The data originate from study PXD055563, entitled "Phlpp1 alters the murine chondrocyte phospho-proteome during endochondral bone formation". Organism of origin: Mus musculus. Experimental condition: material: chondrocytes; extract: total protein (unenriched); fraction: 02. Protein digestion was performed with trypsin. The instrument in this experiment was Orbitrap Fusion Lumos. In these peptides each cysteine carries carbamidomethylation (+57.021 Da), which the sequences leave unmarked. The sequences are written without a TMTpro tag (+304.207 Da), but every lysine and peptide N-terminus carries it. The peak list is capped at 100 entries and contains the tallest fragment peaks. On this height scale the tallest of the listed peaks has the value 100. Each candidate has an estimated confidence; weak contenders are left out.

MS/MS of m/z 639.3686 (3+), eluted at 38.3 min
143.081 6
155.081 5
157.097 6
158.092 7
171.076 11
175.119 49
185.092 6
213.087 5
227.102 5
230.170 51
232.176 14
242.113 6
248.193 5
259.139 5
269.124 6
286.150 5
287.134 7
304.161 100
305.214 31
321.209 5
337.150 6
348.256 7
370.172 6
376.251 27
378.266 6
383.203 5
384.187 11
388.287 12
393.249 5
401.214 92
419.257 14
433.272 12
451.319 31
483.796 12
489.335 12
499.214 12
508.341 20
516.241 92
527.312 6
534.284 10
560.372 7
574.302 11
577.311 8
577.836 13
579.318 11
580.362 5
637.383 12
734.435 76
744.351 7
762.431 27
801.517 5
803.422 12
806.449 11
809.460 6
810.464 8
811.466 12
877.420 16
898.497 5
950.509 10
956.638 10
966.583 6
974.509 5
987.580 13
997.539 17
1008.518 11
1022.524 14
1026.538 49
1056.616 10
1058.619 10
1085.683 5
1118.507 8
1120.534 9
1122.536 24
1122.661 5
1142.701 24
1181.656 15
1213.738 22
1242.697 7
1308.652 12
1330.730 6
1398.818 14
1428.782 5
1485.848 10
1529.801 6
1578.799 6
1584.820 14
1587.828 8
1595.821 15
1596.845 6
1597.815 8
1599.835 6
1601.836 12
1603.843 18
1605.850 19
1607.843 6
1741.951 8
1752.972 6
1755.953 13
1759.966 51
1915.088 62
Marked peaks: [(451.319, "y1 +K"), (580.362, "y2 +E"), (637.383, "y3 +G"), (734.435, "y4 +P"), (950.509, "y6 +SE"), (419.257, "b1 +N"), (966.583, "b3 +KD"), (483.796, "b3²⁺"), (527.312, "b4²⁺ +S"), (305.214, "whole tag")]
Rank 1: NKDSEPGEK
How sure: 0.90
Formula: C64[13C]21H141N15[15N]6O27
Bond coverage: 7 of 8
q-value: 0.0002
Likely also present: NDLDDPER, 2+, precursor 639.32. Ions: y1 175.119, y2 304.161, y3 401.214, y4 516.241, b2 534.284, y6 744.351, b5 877.420